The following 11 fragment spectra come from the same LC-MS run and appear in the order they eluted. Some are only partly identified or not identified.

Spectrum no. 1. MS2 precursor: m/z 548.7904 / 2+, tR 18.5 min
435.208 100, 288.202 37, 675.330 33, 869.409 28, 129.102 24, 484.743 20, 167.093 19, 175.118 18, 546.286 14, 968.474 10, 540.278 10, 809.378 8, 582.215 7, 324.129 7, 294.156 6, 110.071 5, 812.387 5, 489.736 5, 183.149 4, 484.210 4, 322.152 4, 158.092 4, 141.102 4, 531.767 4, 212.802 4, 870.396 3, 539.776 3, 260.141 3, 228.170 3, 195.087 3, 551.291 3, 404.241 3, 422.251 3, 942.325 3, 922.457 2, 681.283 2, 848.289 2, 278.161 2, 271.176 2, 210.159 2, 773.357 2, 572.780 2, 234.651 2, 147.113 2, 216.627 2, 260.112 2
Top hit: KVH[+57.0215]EEEIR
Est. probability: 90%
Also possible: none in contention
Backbone bonds with an ion: 6 of 7 | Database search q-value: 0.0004 | Precursor neutral mass: 1095.566 Da
Fragment matches: 110.071 imm H, 158.092 y1-NH3, 175.118 y1, 210.159 b2-H2O, 228.170 b2, 271.176 y2-NH3, 288.202 y2, 294.156 int. VH[+57.0215], 324.129 int. H[+57.0215]E, 404.241 b3-H2O, 422.251 b3, 435.208 y6²⁺, 484.743 y7²⁺, 540.278 precursor-NH3²⁺, 546.286 y4, 551.291 b4, 582.215 int. H[+57.0215]EEE, 675.330 y5, 809.378 b6, 869.409 y6, 922.457 b7, 968.474 y7

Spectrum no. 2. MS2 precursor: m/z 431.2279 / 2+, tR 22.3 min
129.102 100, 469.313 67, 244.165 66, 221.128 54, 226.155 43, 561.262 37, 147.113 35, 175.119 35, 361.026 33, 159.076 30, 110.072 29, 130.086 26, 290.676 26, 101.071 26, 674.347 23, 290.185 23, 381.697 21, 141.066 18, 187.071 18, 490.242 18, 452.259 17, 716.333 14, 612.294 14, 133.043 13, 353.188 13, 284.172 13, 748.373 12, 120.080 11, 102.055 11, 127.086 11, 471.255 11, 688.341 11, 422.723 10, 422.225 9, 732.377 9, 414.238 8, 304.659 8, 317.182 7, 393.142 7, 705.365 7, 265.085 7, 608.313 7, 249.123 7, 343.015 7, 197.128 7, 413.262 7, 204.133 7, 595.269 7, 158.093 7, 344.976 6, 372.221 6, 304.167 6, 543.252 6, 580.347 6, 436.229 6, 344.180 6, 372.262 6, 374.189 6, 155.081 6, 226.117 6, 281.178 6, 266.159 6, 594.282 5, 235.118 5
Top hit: LC[+47.9847]QPKPK
Est. probability: 90%
Also possible: none in contention
Backbone bonds with an ion: 5 of 6 | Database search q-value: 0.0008 | Precursor neutral mass: 860.441 Da
Fragment matches: 101.071 imm Q, 129.102 y1-H2O, 130.086 y1-NH3, 147.113 y1, 226.155 y2-H2O, 244.165 y2, 265.085 b2, 290.676 y5-NH3²⁺, 372.262 y3, 393.142 b3, 422.225 precursor-H2O²⁺, 469.313 y4, 580.347 y5-NH3

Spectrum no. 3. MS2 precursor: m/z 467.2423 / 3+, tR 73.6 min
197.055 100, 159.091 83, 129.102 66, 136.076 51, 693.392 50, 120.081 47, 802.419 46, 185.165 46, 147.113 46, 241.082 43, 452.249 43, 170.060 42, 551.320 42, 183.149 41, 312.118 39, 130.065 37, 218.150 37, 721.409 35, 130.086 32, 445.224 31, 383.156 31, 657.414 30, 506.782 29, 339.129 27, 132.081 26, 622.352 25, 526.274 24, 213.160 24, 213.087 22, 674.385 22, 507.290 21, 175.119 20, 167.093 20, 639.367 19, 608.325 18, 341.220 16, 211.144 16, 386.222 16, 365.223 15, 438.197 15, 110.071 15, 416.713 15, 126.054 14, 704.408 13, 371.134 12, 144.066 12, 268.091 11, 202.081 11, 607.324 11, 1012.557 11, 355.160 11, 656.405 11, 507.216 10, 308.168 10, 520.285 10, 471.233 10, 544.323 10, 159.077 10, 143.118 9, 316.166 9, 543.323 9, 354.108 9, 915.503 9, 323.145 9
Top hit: WSNPIYLH[+57.0215]QGK
Est. probability: 70%
Also possible: anything else (30%)
Precursor neutral mass: 1398.705 Da
Fragment matches: 110.071 imm H, 129.102 y1-H2O, 130.086 y1-NH3, 136.076 imm Y, 147.113 y1, 159.091 imm W, 371.134 b3-NH3, 471.233 int. YLH[+57.0215], 506.782 y8²⁺, 526.274 y4, 607.324 y10²⁺, 802.419 y6, 915.503 y7, 1012.557 y8

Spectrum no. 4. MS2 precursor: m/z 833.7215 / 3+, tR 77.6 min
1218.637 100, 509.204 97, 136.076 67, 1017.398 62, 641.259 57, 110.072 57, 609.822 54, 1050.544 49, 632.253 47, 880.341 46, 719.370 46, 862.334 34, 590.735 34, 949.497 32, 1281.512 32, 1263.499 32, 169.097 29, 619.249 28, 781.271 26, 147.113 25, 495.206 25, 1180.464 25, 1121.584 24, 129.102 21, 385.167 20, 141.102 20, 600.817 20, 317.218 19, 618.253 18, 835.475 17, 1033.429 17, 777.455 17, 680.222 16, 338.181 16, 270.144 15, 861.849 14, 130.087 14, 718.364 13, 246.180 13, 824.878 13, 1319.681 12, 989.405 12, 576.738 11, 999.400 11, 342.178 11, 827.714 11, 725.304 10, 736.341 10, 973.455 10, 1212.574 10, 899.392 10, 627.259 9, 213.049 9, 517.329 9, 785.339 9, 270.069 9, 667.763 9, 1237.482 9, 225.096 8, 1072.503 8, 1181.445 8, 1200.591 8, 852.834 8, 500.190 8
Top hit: DN[-17.0265]GDGTHTVHYTPATDGPYTVAVK
Est. probability: 70%
Also possible: anything else (30%)
Precursor neutral mass: 2498.143 Da
Fragment matches: 110.072 imm H, 129.102 y1-H2O, 130.087 y1-NH3, 136.076 imm Y, 141.102 int. PA-CO, 147.113 y1, 169.097 int. PA, 213.049 b2, 246.180 y2, 270.069 b3, 270.144 int. TPA, 317.218 y3, 338.181 int. HTV, 509.204 b10²⁺, 517.329 y5, 590.735 b11²⁺, 600.817 y12-H2O²⁺, 609.822 y12²⁺, 632.253 b12-H2O²⁺, 641.259 b12²⁺, 680.222 b7, 725.304 b14²⁺, 777.455 y7, 781.271 b8, 827.714 precursor-H2O³⁺, 861.849 b17²⁺, 862.334 b9-H2O, 880.341 b9, 949.497 y9, 989.405 a10, 1017.398 b10, 1033.429 b20-H2O²⁺, 1050.544 y10, 1121.584 y11, 1180.464 b11, 1218.637 y12, 1263.499 b12-H2O, 1281.512 b12, 1319.681 y13

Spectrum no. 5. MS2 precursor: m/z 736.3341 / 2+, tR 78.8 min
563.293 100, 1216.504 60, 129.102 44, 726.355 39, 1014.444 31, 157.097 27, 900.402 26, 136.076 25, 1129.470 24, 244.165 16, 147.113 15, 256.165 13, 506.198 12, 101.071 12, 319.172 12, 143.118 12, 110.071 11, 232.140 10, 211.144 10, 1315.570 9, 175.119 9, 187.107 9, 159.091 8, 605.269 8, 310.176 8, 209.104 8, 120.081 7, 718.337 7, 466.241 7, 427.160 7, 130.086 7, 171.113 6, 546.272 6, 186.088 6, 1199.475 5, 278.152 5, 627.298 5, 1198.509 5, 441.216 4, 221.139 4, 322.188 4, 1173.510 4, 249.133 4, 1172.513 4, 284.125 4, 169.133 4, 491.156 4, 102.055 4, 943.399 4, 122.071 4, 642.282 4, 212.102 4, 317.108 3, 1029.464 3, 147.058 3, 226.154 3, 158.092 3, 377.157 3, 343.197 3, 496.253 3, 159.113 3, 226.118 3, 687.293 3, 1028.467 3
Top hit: GVVSDNC[+71.0371]YPFSGR
Est. probability: 90%
Also possible: none in contention
Backbone bonds with an ion: 11 of 12 | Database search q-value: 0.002 | Precursor neutral mass: 1470.654 Da
Fragment matches: 120.081 imm F, 129.102 a2, 136.076 imm Y, 157.097 b2, 158.092 y1-NH3, 159.113 int. VS-CO, 175.119 y1, 187.107 int. VS, 232.140 y2, 256.165 b3, 317.108 int. SDN, 319.172 y3, 343.197 b4, 466.241 y4, 491.156 int. SDNC[+71.0371], 546.272 y5-NH3, 563.293 y5, 726.355 y6, 900.402 y7, 1014.444 y8, 1129.470 y9, 1199.475 y10-NH3, 1216.504 y10, 1315.570 y11

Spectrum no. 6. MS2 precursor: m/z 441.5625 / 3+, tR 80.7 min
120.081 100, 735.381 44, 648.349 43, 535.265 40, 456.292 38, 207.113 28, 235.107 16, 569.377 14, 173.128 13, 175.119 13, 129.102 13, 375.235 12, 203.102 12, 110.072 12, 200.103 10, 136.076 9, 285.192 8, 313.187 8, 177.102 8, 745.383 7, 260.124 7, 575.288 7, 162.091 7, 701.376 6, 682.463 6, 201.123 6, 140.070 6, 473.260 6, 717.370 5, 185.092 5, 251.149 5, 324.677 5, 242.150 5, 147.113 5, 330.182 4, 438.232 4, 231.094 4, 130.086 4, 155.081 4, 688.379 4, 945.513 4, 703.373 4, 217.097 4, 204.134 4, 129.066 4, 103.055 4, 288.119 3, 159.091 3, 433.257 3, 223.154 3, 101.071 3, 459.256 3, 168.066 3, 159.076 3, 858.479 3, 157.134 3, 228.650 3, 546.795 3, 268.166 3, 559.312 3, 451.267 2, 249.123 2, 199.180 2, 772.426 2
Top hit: unassigned
Precursor neutral mass: 1321.666 Da

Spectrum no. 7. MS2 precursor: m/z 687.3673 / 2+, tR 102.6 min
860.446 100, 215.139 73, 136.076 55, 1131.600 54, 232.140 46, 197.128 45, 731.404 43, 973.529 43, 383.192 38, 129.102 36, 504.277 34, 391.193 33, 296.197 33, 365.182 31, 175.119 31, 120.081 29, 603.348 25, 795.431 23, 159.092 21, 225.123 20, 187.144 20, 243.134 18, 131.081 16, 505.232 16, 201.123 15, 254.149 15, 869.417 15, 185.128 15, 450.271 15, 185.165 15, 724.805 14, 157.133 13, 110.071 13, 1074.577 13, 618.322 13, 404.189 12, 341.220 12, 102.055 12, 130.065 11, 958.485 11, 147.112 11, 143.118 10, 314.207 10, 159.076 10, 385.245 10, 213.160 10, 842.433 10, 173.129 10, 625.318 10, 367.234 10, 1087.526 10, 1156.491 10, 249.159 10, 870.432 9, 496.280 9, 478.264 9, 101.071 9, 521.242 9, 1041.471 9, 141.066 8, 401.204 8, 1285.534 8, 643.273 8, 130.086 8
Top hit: ELGTIQ[+0.9840]QVISER
Est. probability: 99%
Also possible: none in contention
Backbone bonds with an ion: 9 of 11 | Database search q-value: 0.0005 | Precursor neutral mass: 1372.720 Da
Fragment matches: 101.071 imm Q, 102.055 a1, 131.081 int. GT-CO, 141.066 int. GT-H2O, 159.076 int. GT, 173.129 int. IS-CO, 175.119 y1, 185.165 int. VI-CO, 201.123 int. IS, 213.160 int. VI, 215.139 a2, 225.123 b2-H2O, 243.134 b2, 341.220 int. QVI, 383.192 b4-H2O, 385.245 int. LGTI, 391.193 y3, 401.204 b4, 478.264 y8-H2O²⁺, 496.280 b5-H2O, 504.277 y4, 603.348 y5, 625.318 b6-H2O, 731.404 y6, 842.433 y7-H2O, 860.446 y7, 973.529 y8, 1074.577 y9, 1131.600 y10

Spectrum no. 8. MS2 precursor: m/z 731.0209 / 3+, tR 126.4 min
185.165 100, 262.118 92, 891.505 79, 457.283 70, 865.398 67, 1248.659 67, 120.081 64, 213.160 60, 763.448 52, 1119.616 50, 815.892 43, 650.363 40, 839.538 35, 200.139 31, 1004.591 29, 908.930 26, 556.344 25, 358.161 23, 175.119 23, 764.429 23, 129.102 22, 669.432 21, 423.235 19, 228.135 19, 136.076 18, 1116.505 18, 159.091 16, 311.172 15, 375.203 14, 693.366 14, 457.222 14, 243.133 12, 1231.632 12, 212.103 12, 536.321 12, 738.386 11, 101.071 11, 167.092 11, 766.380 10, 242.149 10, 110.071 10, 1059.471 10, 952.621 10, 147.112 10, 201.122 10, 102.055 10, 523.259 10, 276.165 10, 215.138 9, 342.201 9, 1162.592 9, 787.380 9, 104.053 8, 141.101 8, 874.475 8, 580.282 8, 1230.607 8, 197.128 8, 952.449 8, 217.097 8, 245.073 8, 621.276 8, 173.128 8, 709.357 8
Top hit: FNIWGGSLSLGH[+57.0215]PFGATGC[+57.0215]R
Est. probability: 40%
Also possible: anything else (60%)
Precursor neutral mass: 2190.041 Da
Fragment matches: 110.071 imm H, 120.081 imm F, 159.091 imm W, 175.119 y1, 262.118 b2, 375.203 b3, 621.276 y6, 787.380 y15²⁺, 815.892 y16²⁺, 865.398 y8, 908.930 y17²⁺, 1059.471 y9, 1116.505 y10

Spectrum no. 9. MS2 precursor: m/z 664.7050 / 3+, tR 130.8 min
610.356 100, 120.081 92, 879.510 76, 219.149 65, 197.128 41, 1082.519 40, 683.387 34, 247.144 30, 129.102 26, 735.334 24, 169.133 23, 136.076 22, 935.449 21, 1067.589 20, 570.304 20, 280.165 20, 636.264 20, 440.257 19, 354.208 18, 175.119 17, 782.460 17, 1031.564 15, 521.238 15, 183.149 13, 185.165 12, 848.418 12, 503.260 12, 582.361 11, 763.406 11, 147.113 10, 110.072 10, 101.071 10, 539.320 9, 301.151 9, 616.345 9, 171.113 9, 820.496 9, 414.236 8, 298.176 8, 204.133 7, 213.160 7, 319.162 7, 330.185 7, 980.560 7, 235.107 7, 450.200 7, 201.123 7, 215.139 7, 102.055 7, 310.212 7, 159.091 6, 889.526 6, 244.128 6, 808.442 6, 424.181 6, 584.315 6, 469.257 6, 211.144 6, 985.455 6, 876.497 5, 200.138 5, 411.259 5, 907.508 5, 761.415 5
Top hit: [+57.0215]-LMITGAAPISTPVLTFFR
Est. probability: 85%
Also possible: anything else (15%)
Backbone bonds with an ion: 9 of 17 | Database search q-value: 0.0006 | Precursor neutral mass: 1991.093 Da
Fragment matches: 120.081 imm F, 171.113 b1, 175.119 y1, 280.165 int. PIS-H2O, 298.176 int. PIS, 301.151 int. TGAA, 310.212 int. PVL, 411.259 int. TPVL, 440.257 y7²⁺, 469.257 y3, 570.304 y4, 683.387 y5, 782.460 y6, 879.510 y7, 907.508 b9-H2O, 980.560 y8, 1067.589 y9

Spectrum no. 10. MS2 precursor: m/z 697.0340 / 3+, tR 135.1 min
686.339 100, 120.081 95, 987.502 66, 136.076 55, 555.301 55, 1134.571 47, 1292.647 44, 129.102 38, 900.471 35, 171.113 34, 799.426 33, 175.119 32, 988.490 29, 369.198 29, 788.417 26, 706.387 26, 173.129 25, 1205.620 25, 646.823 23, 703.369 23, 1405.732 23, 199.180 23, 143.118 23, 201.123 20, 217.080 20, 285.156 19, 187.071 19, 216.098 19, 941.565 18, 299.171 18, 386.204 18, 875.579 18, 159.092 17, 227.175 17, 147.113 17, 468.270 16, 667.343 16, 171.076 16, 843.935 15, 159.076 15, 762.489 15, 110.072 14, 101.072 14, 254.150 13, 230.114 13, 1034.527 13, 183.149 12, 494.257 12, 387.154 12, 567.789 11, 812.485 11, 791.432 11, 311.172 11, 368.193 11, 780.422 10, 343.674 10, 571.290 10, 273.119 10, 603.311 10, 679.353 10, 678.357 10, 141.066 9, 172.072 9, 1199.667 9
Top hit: LGNTQGIISAFSTIMSVH[+57.0215]R
Est. probability: 90%
Also possible: none in contention
Backbone bonds with an ion: 18 of 18 | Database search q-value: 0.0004 | Precursor neutral mass: 2088.080 Da
Fragment matches: 101.072 imm Q, 110.072 imm H, 120.081 imm F, 141.066 int. SA-H2O, 143.118 a2, 159.076 int. SA, 171.113 b2, 172.072 int. GN, 173.129 int. IS-CO, 175.119 y1, 199.180 int. II-CO, 201.123 int. IS, 216.098 int. NT, 227.175 int. II, 230.114 int. TQ, 273.119 int. GNT, 285.156 b3, 299.171 int. QGI, 343.674 y5²⁺, 368.193 b4-H2O, 369.198 y2, 386.204 b4, 468.270 y3, 494.257 y8²⁺, 555.301 y4, 567.789 y9²⁺, 571.290 b6, 603.311 y10²⁺, 646.823 y11²⁺, 667.343 b7-NH3, 686.339 y5, 703.369 y12²⁺, 780.422 b8-NH3, 788.417 y14²⁺, 799.426 y6, 843.935 y15-NH3²⁺, 900.471 y7, 987.502 y8, 988.490 y18²⁺, 1134.571 y9, 1205.620 y10, 1292.647 y11, 1405.732 y12

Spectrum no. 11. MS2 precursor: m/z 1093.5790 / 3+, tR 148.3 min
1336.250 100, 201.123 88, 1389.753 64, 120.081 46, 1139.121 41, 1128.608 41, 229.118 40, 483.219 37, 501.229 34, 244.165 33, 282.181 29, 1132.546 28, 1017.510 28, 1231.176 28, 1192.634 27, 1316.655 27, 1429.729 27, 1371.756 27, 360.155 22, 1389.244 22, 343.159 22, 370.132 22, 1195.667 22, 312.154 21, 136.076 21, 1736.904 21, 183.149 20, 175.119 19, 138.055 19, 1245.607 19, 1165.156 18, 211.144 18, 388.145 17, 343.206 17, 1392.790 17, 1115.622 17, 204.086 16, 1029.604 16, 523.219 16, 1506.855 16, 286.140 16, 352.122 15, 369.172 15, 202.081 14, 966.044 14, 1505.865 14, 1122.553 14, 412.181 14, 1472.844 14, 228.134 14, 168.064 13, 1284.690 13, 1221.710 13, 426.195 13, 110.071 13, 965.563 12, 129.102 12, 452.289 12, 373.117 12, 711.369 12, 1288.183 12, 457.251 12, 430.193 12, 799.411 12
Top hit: DLGGSAPLAIGLSVALGH[+15.9949]LLAIDYTGC[+57.0215]GINPAR
Est. probability: 30%
Also possible: anything else (70%)
Precursor neutral mass: 3277.715 Da
Fragment matches: 110.071 imm H, 136.076 imm Y, 175.119 y1, 201.123 a2, 202.081 int. GGS, 228.134 int. LGG, 229.118 b2, 282.181 int. APL, 286.140 b3, 343.159 b4, 343.206 y3, 412.181 b5-H2O, 430.193 b5, 452.289 int. PLAIG, 457.251 y4, 483.219 b6-H2O, 501.229 b6, 711.369 b8, 1192.634 y23²⁺, 1284.690 y25²⁺, 1389.753 y27²⁺

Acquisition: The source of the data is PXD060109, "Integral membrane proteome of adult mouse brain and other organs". Organism: Mus musculus. Conditions of this sample: genotype: wild type; material: bladder; extract: integral membrane fraction (carbonate-extracted); time: adult. Protease for the digest: trypsin.